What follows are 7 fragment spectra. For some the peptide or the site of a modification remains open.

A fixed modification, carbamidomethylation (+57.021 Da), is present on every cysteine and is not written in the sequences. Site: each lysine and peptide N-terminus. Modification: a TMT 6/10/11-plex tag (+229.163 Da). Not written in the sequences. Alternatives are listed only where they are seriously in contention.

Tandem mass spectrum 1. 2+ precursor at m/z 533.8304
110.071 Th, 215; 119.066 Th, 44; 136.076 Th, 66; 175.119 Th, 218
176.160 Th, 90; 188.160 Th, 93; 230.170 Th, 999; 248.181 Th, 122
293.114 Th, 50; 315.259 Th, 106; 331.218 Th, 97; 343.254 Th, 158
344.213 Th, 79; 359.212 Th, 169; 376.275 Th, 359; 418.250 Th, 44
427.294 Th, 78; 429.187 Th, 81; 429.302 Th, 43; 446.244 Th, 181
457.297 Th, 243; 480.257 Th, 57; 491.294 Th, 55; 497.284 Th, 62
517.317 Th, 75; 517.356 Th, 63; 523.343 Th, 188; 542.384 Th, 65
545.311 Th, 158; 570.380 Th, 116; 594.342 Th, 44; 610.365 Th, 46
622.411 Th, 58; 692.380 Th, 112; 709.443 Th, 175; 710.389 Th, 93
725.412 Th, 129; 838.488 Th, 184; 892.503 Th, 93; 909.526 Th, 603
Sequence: unassigned

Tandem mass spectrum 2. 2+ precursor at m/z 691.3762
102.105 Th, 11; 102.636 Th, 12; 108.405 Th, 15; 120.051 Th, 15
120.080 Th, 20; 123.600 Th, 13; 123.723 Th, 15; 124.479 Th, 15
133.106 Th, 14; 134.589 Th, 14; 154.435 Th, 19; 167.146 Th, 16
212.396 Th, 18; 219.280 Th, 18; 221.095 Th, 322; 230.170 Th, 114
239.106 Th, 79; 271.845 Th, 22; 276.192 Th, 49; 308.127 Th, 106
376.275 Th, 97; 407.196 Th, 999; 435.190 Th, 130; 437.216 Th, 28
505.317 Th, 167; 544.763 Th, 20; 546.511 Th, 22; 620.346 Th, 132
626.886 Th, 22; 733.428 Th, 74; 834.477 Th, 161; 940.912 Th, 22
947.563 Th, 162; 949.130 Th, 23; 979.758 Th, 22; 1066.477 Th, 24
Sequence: unknown

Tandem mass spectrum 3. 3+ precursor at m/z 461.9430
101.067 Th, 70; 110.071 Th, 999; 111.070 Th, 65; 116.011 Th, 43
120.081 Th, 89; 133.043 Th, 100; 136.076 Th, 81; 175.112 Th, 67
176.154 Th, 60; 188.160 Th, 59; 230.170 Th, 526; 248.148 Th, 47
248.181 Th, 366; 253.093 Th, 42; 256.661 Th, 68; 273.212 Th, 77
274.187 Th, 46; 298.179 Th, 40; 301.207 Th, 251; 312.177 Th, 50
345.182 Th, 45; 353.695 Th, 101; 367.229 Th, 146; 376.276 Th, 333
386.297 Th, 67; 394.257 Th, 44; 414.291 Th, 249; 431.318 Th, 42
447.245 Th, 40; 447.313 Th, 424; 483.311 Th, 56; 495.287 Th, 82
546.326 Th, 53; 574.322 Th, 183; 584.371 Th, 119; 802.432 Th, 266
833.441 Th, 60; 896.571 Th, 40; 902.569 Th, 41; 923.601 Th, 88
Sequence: no peptide assigned

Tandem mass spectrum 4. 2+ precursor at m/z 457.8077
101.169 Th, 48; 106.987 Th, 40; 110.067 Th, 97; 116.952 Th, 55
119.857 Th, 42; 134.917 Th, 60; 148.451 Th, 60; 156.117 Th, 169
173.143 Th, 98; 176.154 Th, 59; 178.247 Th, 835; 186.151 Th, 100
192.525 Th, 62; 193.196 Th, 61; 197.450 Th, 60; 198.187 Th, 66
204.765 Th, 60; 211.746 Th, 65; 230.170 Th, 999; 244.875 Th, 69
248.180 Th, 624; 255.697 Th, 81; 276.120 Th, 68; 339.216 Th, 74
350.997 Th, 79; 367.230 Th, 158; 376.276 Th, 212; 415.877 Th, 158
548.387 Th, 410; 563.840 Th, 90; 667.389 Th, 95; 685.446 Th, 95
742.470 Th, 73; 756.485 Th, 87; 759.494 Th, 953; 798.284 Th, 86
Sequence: unknown

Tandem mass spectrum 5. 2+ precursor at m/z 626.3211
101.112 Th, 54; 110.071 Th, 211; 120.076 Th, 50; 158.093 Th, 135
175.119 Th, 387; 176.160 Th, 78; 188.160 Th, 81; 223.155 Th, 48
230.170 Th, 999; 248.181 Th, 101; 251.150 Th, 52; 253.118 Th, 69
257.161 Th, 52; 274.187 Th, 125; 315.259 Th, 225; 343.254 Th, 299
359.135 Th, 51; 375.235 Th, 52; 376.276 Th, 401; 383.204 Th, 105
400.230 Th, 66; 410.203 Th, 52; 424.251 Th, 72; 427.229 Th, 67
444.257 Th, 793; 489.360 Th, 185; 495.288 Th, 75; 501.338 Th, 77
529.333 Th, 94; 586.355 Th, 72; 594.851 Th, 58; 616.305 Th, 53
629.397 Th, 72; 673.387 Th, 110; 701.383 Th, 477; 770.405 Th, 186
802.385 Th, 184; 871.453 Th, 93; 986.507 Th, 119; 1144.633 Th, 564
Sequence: no confident match

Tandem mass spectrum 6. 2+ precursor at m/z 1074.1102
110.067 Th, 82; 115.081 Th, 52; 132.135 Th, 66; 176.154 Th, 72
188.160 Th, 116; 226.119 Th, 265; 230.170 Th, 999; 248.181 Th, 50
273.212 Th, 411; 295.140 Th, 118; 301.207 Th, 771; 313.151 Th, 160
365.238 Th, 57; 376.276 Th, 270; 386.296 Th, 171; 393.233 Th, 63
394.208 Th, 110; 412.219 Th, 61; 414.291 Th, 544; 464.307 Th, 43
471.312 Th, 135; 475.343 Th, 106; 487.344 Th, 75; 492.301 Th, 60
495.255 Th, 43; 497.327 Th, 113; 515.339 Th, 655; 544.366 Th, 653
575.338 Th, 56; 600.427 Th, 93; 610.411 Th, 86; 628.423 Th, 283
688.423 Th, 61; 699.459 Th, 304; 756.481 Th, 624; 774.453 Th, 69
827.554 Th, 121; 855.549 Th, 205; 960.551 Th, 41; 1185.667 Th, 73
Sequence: no confident match

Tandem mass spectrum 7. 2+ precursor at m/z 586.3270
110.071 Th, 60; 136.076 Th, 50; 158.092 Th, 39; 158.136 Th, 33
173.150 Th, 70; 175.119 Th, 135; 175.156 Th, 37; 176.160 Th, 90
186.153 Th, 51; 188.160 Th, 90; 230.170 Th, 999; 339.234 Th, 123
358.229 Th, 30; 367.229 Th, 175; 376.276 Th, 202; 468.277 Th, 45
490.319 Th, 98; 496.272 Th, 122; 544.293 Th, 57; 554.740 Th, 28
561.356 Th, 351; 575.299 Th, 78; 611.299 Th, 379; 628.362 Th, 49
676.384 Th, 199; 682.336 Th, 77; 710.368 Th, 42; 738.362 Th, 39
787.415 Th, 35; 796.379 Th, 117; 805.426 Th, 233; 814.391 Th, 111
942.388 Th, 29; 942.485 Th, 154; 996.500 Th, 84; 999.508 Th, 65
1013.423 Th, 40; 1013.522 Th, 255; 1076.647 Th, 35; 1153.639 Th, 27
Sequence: no confident match

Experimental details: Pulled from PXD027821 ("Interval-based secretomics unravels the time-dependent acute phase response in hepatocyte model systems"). The sample material stems from Homo sapiens. Enzymatic digestion was performed using trypsin. For these measurements the instrument was Q Exactive.